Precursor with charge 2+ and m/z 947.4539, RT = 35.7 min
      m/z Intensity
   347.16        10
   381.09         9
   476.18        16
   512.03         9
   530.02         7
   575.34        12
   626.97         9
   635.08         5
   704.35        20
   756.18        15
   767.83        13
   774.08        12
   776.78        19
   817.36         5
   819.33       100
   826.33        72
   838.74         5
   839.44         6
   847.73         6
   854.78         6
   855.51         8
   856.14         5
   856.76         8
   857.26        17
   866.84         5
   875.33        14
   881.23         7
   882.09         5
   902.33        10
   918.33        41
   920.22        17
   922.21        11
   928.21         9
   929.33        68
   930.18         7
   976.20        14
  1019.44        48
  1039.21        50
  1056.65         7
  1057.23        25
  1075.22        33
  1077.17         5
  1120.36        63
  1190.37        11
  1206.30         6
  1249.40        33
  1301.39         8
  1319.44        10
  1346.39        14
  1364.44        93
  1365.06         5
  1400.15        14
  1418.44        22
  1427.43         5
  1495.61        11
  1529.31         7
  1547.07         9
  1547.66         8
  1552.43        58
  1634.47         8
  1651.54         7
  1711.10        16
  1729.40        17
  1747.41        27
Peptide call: ELVGMDETTVDEVESIK
Assignment confidence: 99%
Competing matches: none
Mass error: +0.4 ppm
Share of listed intensity explained: 74%
Source protein: Tubulin-like protein CetZ (ftsZ5, Q9HHS0)
Protein positions: 251-267
Precursor neutral mass: 1892.893 Da
Interpreted peaks: 347.16 (y_3), 476.18 (y_4), 575.34 (y_5), 704.35 (y_6), 819.33 (y_7), 918.33 (y_8), 1019.44 (y_9), 1120.36 (y_10), 1249.40 (y_11), 1364.44 (y_12), 1495.61 (y_13), 1552.43 (y_14), 776.78 (y_14++), 1651.54 (y_15), 826.33 (y_15++), 530.02 (b_5), 774.08 (b_7), 875.33 (b_8), 976.20 (b_9), 1075.22 (b_10), 1190.37 (b_11), 1319.44 (b_12), 1418.44 (b_13), 1547.66 (b_14), 1747.41 (b_16), 1346.39 (y_12-H2O), 767.83 (y_14-H2O++), 817.36 (y_15-H2O++), 381.09 (b_4-H2O), 512.03 (b_5-H2O), 626.97 (b_6-H2O), 756.18 (b_7-H2O), 857.26 (b_8-H2O), 1057.23 (b_10-H2O), 1301.39 (b_12-H2O), 1529.31 (b_14-H2O), 1729.40 (b_16-H2O)

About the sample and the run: The study's record names Halobacterium salinarum and Homo sapiens. Sample details: strain: NRC-1; material: gas vesicle-depleted cell lysate; medium: complex Halobacterium medium with trace metals (CM+). The protease used was trypsin. Measured on LTQ Orbitrap (CID). Fragments were measured at unit resolution, so match them within 0.5 m/z.